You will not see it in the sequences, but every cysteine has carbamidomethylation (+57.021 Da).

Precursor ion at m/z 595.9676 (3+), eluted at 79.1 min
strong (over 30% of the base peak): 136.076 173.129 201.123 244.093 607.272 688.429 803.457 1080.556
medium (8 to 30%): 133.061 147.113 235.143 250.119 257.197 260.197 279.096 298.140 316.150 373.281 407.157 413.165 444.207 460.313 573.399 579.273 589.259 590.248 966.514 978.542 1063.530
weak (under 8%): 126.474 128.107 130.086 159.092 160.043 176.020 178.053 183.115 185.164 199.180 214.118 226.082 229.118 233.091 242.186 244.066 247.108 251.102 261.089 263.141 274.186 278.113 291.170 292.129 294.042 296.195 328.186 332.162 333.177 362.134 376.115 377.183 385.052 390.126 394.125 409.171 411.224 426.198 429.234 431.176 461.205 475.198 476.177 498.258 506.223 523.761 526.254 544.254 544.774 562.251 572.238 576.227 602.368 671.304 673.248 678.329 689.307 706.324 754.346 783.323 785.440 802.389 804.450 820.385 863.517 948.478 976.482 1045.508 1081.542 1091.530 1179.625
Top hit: SLDQYVNYDDLSLLK 99%
Modified residues: none
Calculated monoisotopic mass: 1784.8832 Da
Precursor error: -1.3 ppm
Intensity explained: 77%
Bond coverage: 13 of 14
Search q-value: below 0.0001
From protein: Alpha-galactosidase (SMACR_05810, A0A8S8ZLT1)
Residues: 653-667
Neutral mass: 1784.881 Da
Residues whose order the peaks leave open: S1-L2
Fragment ions:
147.113	y_1
260.197	y_2
373.281	y_3
460.313	y_4
573.399	y_5
688.429	y_6
803.457	y_7
966.514	y_8
1080.556	y_9
1179.625	y_10
201.123	b_2
316.150	b_3
444.207	b_4
607.272	b_5
820.385	b_7
130.086	y_1-NH3
242.186	y_2-H2O
785.440	y_7-H2O
1063.530	y_9-NH3
183.115	b_2-H2O
298.140	b_3-H2O
426.198	b_4-H2O
589.259	b_5-H2O
590.248	b_5-NH3
173.129	a_2
579.273	a_5
214.118	internal VN
229.118	internal LD
235.143	internal YV-CO
244.093	internal DQ
250.119	internal NY-CO
251.102	internal YD-CO
263.141	internal YV
278.113	internal NY
279.096	internal YD
292.129	internal QY
377.183	internal YVN
394.125	internal YDD
407.157	internal DQY
429.234	internal DLSL
431.176	internal DDLS
506.223	internal DQYV
136.076	imm Y

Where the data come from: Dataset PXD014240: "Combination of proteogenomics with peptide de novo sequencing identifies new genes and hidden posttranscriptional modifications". The sample was taken from Sordaria macrospora. The sample: strain: R19027 (wild type); genotype: wild type; genome: PRJNA391581; material: mycelium; time: 7 days; medium: BMM liquid medium; method: trypsin digestion, pH 8. The peptides come from proteins digested with trypsin.